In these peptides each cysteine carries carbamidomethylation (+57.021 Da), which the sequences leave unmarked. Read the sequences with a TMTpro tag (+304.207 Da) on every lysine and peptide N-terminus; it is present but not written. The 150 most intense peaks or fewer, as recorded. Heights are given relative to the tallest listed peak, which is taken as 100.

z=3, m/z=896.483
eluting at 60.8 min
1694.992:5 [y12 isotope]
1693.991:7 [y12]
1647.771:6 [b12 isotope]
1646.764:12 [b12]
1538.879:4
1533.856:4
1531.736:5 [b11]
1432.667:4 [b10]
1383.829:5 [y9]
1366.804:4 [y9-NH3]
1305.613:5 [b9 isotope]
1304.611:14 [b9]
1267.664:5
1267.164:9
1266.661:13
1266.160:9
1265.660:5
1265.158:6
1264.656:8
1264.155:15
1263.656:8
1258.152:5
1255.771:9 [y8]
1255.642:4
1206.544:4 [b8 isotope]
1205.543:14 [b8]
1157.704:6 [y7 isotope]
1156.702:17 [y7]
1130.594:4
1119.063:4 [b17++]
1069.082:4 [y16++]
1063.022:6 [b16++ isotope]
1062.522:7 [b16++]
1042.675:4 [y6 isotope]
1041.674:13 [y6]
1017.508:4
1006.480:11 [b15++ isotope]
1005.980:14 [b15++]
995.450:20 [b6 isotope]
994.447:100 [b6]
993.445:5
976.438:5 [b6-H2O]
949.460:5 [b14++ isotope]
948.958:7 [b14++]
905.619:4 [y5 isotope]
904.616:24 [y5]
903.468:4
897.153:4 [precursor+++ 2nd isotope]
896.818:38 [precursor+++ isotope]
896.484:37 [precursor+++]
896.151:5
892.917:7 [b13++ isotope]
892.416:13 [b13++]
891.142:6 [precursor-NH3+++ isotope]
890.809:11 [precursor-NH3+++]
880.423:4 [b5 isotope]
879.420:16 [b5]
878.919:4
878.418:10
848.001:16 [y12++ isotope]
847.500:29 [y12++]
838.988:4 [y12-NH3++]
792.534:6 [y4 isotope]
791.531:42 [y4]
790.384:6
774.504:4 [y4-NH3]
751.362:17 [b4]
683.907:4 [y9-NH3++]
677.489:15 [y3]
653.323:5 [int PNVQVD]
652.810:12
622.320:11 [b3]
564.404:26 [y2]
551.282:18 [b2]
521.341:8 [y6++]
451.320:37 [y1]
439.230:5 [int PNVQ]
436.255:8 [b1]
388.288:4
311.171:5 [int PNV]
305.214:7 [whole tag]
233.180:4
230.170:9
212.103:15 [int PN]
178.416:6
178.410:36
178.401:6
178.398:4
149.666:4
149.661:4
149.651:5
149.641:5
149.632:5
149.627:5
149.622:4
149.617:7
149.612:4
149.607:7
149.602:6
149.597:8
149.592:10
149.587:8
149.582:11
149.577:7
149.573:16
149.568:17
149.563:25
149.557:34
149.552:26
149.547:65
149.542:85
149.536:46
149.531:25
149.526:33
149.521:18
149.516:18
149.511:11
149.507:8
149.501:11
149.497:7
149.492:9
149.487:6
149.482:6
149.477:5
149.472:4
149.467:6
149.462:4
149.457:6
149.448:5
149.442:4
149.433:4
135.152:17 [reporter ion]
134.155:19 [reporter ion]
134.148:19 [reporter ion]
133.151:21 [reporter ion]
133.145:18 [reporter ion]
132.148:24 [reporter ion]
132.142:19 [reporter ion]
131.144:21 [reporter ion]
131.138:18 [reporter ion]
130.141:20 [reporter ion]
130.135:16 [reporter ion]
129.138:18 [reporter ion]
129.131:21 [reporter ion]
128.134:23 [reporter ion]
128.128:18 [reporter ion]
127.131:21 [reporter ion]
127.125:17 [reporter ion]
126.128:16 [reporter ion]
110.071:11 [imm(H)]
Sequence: MDAEQDPNVQVDHLNLLK, 99%
Elemental formula: C104[13C]14H193N27[15N]4O37S | Calculated mass: 2686.4245 Da | Observed mass: 2686.427 Da

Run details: Material from Homo sapiens was analysed. Recorded for this sample: strain: HCT116; material: cell lysate; extract: soluble fraction after 48-58 °C heat gradient; multiplexed treatments: water control, O-acetyl-ADP-ribose, ADP-ribose, nicotinamide, NAD, AMP (1 mM each). The digestion used trypsin. Setup: Orbitrap Fusion Lumos, HCD.